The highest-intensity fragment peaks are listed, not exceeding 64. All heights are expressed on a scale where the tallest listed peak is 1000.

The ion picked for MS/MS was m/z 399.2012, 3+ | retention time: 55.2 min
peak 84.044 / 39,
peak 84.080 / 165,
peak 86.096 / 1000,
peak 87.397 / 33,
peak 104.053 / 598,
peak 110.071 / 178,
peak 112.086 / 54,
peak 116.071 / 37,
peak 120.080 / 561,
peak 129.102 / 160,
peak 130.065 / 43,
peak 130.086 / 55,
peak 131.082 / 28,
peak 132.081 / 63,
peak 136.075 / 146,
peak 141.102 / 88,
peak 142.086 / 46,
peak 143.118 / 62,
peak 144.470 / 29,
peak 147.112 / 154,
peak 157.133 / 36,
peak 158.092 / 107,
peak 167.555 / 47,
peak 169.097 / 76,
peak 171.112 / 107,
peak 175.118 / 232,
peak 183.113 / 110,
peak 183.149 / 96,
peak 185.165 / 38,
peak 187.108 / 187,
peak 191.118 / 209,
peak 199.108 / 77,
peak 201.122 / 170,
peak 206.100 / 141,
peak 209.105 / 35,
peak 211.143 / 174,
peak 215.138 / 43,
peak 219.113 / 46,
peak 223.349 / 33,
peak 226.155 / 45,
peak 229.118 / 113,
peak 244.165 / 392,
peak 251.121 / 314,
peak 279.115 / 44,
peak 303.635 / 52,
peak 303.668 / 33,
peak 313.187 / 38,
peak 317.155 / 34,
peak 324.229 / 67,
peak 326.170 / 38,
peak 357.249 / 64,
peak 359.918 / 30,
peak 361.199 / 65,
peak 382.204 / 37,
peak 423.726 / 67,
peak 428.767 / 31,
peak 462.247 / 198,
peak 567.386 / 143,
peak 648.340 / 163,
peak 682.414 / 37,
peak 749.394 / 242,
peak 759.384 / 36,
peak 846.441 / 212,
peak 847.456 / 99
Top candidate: MFAPTK(+58.01)TWR
Confidence: fair, 75%
Also possible: other - speculative, 25%
What each peak is:
* 104.053 = imm(M)
* 112.086 = imm(R-NH3)
* 120.080 = imm(F)
* 158.092 = y1-NH3+
* 175.118 = y1+
* 251.121 = a2+
* 279.115 = b2+
* 361.199 = y2+
* 423.726 = y6++
* 462.247 = y3+
* 648.340 = y4+
* 749.394 = y5+
* 846.441 = y6+

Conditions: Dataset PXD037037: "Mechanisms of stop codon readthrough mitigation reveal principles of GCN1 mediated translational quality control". Organisms in this study: Caenorhabditis elegans and Homo sapiens. The sample was digested using trypsin. Instrument: Q Exactive HF, HCD.